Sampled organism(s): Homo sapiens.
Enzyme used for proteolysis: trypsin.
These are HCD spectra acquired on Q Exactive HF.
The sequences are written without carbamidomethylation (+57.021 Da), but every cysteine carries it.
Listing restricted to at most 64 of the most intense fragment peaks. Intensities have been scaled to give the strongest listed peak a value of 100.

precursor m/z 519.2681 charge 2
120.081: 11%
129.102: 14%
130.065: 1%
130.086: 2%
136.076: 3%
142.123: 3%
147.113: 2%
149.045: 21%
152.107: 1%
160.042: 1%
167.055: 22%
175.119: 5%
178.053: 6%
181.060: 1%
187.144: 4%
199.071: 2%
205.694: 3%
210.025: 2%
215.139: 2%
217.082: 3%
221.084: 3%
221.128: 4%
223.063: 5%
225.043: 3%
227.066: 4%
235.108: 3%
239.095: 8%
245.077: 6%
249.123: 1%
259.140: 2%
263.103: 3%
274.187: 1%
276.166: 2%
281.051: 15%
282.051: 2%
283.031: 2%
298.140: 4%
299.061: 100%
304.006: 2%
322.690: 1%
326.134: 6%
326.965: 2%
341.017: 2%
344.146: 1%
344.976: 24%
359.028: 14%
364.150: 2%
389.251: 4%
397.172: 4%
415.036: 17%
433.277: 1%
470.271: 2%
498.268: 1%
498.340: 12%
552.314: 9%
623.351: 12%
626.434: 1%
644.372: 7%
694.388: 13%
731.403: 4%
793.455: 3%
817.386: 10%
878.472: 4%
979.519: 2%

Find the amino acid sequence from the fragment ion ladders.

Converting the precursor at m/z 519.2681 (2+) to neutral mass gives 1036.522 Da.

y ladder, read from the C-terminal end, beginning with water plus a proton (19.018):
y1 175.119: +156.101 = R
y2 276.166: +101.047 = T
y3 389.251: +113.085 = L/I
y4 552.314: +163.063 = Y
y5 623.351: +71.037 = A
y6 694.388: +71.037 = A
y7 793.455: +99.067 = V
Spacing between the final y ion and MH+: 244.07 = perhaps D + E, or M(+15.99) + P (order unknown)

Starting from a proton (1.007), the b series reads from the N-terminus:
b2 245.077: +244.070 = perhaps D + E, or M(+15.99) + P (order unknown)
b3 344.146: +99.069 = V

These steps get as far as [gap 244.070]VAAYLTR, leaving the gaps open. Leu and Ile weigh the same, so both are written L.

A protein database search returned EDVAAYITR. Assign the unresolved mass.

ED weighs 244.070, for the gap of 244.070.
Whole peptide: calculated 1036.519 Da, measured 1036.522.

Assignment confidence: 0.99
What each peak is: 175.119 [y1+], 276.166 [y2+], 389.251 [y3+], 552.314 [y4+], 623.351 [y5+], 694.388 [y6+], 793.455 [y7+], 245.077 [b2+], 344.146 [b3+], 259.140 [y2-NH3+], 227.066 [b2-H2O+], 326.134 [b3-H2O+], 397.172 [b4-H2O+], 217.082 [a2+], 136.076 [imm. Y]
Probable second peptide in the scan: LTFDTTFSPNTGKK (3+, m/z 519.61): 147.113 [y1+], 215.139 [b2+], 433.277 [y4+], 644.372 [y6+], 731.403 [y7+], 878.472 [y8+], 979.519 [y9+]